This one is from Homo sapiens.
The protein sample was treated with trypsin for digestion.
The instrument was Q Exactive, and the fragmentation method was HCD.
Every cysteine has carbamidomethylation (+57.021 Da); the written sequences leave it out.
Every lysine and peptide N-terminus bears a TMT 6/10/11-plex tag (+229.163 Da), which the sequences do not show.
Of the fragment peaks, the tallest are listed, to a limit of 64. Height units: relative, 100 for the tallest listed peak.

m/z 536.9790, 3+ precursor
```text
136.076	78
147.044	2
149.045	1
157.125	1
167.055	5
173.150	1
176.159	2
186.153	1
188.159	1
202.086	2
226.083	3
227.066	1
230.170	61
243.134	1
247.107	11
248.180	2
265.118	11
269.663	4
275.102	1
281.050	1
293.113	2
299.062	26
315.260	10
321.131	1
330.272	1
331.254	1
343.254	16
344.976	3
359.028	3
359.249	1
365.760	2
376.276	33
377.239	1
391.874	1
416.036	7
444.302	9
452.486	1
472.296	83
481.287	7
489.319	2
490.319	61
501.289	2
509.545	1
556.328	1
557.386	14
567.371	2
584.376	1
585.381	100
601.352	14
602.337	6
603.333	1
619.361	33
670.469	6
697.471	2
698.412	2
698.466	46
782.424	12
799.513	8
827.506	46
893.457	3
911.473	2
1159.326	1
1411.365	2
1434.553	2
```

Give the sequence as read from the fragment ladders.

The precursor at m/z 536.9790 with charge 3+ has a neutral mass of 1607.915 Da.

Stepping through the y ions from the C-terminus, beginning from water plus a proton (19.018):
y1 376.276: +357.258 = K(+229.16)
y2 490.319: +114.043 = N
y3 619.361: +129.042 = E
y4 782.424: +163.063 = Y
y5 911.473: +129.049 = E
From the end of the y ladder to the whole peptide (MH+): 697.45 = an unresolved gap

b series, N-terminal end first, starting from the mass of a proton (1.007):
b1 343.254: +342.247 = L/I with the terminal +229.16
b2 472.296: +129.042 = E
b3 585.381: +113.085 = L/I
b4 698.466: +113.085 = L/I
b5 827.506: +129.040 = E

This spectrum was matched to LELLEYENK, which has a computed mass of 1607.918 Da. Telling L from I takes more than these masses.

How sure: 0.99
Assigned peaks: immonium Y (136.076) | tag ion (230.170) | int(EL) (243.134) | int(EY-CO) (265.118) | int(EY-H2O) (275.102) | int(EY) (293.113) | a(1) (315.260) | b(1) (343.254) | y(1)-NH3 (359.249) | y(1) (376.276) | a(2) (444.302) | b(2) (472.296) | y(2) (490.319) | a(3) (557.386) | b(3)-H2O (567.371) | b(3) (585.381) | y(3)-H2O (601.352) | y(3)-NH3 (602.337) | y(3) (619.361) | a(4) (670.469) | b(4) (698.466) | y(4) (782.424) | a(5) (799.513) | b(5) (827.506) | y(5)-H2O (893.457) | y(5) (911.473)